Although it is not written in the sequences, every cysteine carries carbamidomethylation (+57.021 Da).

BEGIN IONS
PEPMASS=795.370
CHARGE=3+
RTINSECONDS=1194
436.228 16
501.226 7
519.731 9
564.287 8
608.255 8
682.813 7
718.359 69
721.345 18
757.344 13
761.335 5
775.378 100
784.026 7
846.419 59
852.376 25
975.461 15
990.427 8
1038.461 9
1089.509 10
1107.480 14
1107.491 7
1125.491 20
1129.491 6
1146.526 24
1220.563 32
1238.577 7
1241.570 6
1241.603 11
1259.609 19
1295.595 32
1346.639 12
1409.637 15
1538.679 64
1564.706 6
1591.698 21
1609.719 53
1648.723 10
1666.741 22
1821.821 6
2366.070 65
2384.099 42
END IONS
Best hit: NHPCVIMWSLGNEAGPGQNFR
ID confidence: 0.98
Intensity explained: 85% | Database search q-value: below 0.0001 | From protein: beta-galactosidase (Amuc_0824, B2UQC2) | Taxon: Akkermansia muciniphila | Neutral mass: 2383.088 Da | Order not shown by the fragments: N1-V5, P16-G17, N19-R21
Annotation:
436.228	y3
564.287	y4
718.359	y6
775.378	y7
846.419	y8
975.461	y9
1089.509	y10
1146.526	y11
1259.609	y12
1346.639	y13
608.255	b5
721.345	b6
852.376	b7
1038.461	b8
519.731	b8 2+
1125.491	b9
1238.577	b10
1295.595	b11
1409.637	b12
1538.679	b13
1609.719	b14
1666.741	b15
1129.491	y11-NH3
1241.603	y12-H2O
1107.491	b9-H2O
1220.563	b10-H2O
761.335	b13-NH3 2+
1591.698	b14-H2O
1648.723	b15-H2O
2384.099	precursor

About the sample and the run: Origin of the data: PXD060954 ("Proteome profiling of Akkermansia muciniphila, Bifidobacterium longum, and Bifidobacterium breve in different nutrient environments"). The sample material stems from Akkermansia muciniphila ATCC BAA-835. The sample: strain: ATCC BAA-835; treatment: monoculture; medium: BHI base medium; material: cell pellet; time: 24 h. Protease: trypsin. Tandem mass spectra were obtained on timsTOF Pro.